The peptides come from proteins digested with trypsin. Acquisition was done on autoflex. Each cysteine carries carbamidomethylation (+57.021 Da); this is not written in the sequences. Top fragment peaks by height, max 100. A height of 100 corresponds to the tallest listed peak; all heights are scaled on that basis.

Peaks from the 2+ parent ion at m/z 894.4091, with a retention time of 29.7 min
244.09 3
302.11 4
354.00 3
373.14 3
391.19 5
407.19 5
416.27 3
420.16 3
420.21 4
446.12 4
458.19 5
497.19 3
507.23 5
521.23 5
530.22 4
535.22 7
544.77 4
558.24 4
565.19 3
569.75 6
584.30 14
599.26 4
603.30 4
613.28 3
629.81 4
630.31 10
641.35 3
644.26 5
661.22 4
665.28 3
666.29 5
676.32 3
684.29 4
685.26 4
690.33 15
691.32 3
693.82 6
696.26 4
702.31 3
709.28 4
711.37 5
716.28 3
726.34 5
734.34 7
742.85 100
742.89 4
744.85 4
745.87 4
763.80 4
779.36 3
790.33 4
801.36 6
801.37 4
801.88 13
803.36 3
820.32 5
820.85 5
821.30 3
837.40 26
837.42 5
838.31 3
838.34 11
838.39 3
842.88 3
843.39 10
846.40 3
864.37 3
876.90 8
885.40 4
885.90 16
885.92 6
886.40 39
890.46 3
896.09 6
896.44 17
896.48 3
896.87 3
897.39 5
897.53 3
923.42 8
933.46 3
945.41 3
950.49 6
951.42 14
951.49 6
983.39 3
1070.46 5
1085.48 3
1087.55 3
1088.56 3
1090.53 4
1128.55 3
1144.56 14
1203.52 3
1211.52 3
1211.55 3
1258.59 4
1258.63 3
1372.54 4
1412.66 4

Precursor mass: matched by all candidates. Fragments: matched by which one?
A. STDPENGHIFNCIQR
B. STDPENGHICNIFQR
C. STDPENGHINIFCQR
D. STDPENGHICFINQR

A

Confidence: 0.99
Identified fragments:
ion	m/z
y3	416.27
b5	530.22
internal PENGH	535.22
y10²⁺	629.81
b6	644.26
y5	690.33
y12-NH3²⁺	734.34
y12²⁺	742.85
b8-H2O	820.32
b8-NH3	821.30
y6	837.40
b8	838.34
p-H2O²⁺	885.40
p-NH3²⁺	885.90
a9	923.42
y7-NH3	933.46
y7	950.49
b9	951.42
y8	1087.55
y8 iso1	1088.56
y9	1144.56
y10	1258.63
b12	1372.54